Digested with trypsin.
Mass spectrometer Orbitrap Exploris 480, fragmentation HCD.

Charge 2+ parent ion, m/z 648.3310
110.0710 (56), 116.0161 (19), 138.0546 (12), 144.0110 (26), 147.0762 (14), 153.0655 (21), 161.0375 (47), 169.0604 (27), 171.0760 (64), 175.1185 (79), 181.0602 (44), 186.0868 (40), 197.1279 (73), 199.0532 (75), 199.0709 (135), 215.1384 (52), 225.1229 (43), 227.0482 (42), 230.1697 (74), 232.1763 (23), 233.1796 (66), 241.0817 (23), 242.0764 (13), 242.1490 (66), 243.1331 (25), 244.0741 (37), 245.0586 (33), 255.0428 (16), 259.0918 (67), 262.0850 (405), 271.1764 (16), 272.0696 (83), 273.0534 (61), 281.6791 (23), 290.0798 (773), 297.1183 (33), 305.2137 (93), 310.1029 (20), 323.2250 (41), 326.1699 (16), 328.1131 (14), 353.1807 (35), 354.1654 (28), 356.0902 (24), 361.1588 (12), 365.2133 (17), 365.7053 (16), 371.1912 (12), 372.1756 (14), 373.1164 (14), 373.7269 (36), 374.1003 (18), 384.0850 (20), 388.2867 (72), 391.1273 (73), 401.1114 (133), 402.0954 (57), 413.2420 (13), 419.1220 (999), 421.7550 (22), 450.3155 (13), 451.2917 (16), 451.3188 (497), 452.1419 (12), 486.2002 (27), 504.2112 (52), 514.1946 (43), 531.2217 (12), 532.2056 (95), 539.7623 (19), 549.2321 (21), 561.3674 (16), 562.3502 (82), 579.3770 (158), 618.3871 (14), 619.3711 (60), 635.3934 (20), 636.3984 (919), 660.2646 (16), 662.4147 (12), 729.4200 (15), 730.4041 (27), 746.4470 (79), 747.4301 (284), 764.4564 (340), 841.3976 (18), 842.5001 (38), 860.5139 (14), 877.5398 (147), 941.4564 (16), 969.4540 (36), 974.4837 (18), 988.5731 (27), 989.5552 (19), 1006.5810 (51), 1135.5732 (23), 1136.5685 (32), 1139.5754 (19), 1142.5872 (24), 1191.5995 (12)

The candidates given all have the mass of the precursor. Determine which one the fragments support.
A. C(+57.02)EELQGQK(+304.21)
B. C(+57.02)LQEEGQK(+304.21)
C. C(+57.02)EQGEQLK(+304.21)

A

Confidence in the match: near certain
Assignments:
451.3188  y1
579.3770  y2
636.3984  y3
764.4564  y4
877.5398  y5
1006.5810  y6
290.0798  b2
419.1220  b3
532.2056  b4
660.2646  b5
561.3674  y2-18
562.3502  y2-17
618.3871  y3-18
619.3711  y3-17
746.4470  y4-18
747.4301  y4-17
860.5139  y5-17
988.5731  y6-18
989.5552  y6-17
272.0696  b2-18
401.1114  b3-18
514.1946  b4-18
262.0850  a2
391.1273  a3
504.2112  a4
186.0868  int(QG)
215.1384  int(EL-28)
225.1229  int(EL-18)
241.0817  int(EE-18)
242.1490  int(LQ)
243.1331  int(EL)
259.0918  int(EE)
353.1807  int(ELQ-18)
354.1654  int(EEL-18)
371.1912  int(ELQ)
372.1756  int(EEL)
305.2137  intact tag